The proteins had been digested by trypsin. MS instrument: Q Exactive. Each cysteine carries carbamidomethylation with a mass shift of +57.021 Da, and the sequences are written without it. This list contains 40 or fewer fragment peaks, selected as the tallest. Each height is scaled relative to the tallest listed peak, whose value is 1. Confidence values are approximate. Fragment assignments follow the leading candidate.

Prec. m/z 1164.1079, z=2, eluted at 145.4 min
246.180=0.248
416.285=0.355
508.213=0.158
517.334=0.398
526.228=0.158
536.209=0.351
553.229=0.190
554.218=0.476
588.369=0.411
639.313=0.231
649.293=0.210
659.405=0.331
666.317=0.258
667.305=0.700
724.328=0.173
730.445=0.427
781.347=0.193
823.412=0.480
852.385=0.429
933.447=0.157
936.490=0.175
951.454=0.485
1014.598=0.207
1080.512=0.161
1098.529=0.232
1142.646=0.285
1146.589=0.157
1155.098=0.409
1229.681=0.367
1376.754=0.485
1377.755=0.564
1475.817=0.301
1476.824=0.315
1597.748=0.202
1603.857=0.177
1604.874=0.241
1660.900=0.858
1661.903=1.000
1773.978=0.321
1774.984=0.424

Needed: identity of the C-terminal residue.
Lysine, written K.

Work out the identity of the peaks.
y(2) = 246.180 | y(4) = 416.285 | y(5) = 517.334 | y(6) = 588.369 | y(7) = 659.405 | y(8) = 730.445 | y(11) = 1014.598 | y(13) = 1142.646 | y(14) = 1229.681 | y(15) = 1376.754 | y(16) = 1475.817 | y(18) = 1603.857 | y(19) = 1660.900 | y(20) = 1773.978 | b(5) = 554.218 | b(6) = 667.305 | b(7) = 724.328 | b(8) = 781.347 | b(9) = 852.385 | b(10) = 951.454 | b(11) = 1098.529 | b(17) = 1597.748 | b(5)-H2O = 536.209 | b(6)-H2O = 649.293 | b(10)-H2O = 933.447 | b(11)-H2O = 1080.512 | a(5) = 526.228 | precursor-H2O++ = 1155.098 | y(15) 13C = 1377.755 | y(16) 13C = 1476.824 | y(19) 13C = 1661.903 | y(20) 13C = 1774.984

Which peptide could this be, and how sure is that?
EQ[+0.9840]ASHLGGAVFSGAGNIAAATGLVK (confidence 0.95)

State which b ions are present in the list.
b5, b6, b7, b8, b9, b10, b11 and b17.